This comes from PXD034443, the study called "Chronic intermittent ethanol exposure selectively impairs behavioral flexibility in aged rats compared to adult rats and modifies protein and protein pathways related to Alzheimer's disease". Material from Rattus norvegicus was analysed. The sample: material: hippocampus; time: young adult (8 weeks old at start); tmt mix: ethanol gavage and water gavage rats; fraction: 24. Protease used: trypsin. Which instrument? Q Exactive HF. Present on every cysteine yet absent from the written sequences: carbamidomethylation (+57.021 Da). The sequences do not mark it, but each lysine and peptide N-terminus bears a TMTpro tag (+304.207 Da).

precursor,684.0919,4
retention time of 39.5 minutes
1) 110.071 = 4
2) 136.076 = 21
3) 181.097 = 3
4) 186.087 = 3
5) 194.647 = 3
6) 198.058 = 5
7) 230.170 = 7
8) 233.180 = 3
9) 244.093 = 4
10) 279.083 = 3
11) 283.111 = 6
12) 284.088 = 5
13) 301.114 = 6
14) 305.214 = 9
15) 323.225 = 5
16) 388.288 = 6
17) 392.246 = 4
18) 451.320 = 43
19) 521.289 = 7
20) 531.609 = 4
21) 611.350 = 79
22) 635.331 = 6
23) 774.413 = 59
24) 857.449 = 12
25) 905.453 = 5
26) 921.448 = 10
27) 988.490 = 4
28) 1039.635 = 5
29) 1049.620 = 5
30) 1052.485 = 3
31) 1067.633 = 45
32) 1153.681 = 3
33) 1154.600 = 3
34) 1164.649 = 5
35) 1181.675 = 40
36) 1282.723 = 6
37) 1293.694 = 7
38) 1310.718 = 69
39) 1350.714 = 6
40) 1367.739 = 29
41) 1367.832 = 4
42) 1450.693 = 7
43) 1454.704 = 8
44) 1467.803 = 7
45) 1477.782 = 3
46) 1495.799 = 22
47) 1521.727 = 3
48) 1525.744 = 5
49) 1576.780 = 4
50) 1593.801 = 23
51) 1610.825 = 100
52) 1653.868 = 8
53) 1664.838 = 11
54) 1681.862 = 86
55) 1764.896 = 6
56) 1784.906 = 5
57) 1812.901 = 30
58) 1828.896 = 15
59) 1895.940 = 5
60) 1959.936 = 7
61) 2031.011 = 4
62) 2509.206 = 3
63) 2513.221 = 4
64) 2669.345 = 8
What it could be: {"SENKNEGQDAMM[+15.9949]YCK": "fair", "SENKNEGQDAM[+15.9949]MYCK": "speculative"}
These differ only in where the modification sits.
Protein: Neuroplastin (Nptn, P97546); Protein positions: 245-259; Organism: Rattus norvegicus; Observed mass: 2732.338 Da
Peaks accounted for under the best match:
- Imm-Y, 136.076
- GQ internal, 186.087
- EN internal, 244.093
- MM[+15.9949] internal, 279.083
- NEG internal, 301.114
- tag ion, 305.214
- b1, 392.246
- y1, 451.320
- b2, 521.289
- y2, 611.350
- b3, 635.331
- y3, 774.413
- y4-CH4SO, 857.449
- y4, 921.448
- y5-CH4SO, 988.490
- a4, 1039.635
- b4-H2O, 1049.620
- y5, 1052.485
- b4, 1067.633
- a5, 1153.681
- b5-NH3, 1164.649
- b5, 1181.675
- a6, 1282.723
- b6-NH3, 1293.694
- b6, 1310.718
- b7-NH3, 1350.714
- b7, 1367.739
- a8, 1467.803
- b8-H2O, 1477.782
- b8, 1495.799
- b9-NH3, 1593.801
- b9, 1610.825
- a10, 1653.868
- b10-NH3, 1664.838
- b10, 1681.862
- a11, 1784.906
- b11, 1812.901
- b12-CH4SO, 1895.940
- b12, 1959.936